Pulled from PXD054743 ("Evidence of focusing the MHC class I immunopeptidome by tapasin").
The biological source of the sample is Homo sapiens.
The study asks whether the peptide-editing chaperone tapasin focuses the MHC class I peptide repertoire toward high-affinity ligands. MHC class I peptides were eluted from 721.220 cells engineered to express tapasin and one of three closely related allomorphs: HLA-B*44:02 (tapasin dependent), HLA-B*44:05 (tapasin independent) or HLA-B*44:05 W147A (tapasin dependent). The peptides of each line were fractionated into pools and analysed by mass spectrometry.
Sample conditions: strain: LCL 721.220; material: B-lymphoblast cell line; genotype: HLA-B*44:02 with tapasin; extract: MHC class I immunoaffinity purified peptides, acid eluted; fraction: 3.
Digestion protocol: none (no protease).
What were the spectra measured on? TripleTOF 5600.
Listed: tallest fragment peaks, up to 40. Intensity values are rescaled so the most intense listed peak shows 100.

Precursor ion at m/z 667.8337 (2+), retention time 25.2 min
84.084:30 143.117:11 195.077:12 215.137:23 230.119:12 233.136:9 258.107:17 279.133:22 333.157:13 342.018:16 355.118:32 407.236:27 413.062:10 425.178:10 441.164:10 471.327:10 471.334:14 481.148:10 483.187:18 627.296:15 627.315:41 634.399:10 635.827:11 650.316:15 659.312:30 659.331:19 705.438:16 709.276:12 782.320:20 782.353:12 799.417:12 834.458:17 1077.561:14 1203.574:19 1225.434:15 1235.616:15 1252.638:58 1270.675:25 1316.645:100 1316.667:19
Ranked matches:
- QENEEAVKKM[Oxidation]L (very strong, 99%)
Modified residues: oxidation on M10; Calculated monoisotopic mass: 1333.6548 Da; Bond coverage: 6 of 10; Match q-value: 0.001; From protein: Telomeric repeat-binding factor 2-interacting protein 1 (TERF2IP, Q9NYB0)
Assignments: 230.119 -> a2, 258.107 -> b2, 279.133 -> y2, 355.118 -> b3-NH3, 407.236 -> y3, 471.334 -> y4-CH4SO, 483.187 -> b4-H2O, 634.399 -> y5, 659.312 -> precursor-NH3²⁺, 705.438 -> y6, 782.320 -> b7-H2O, 1077.561 -> y9, 1203.574 -> b10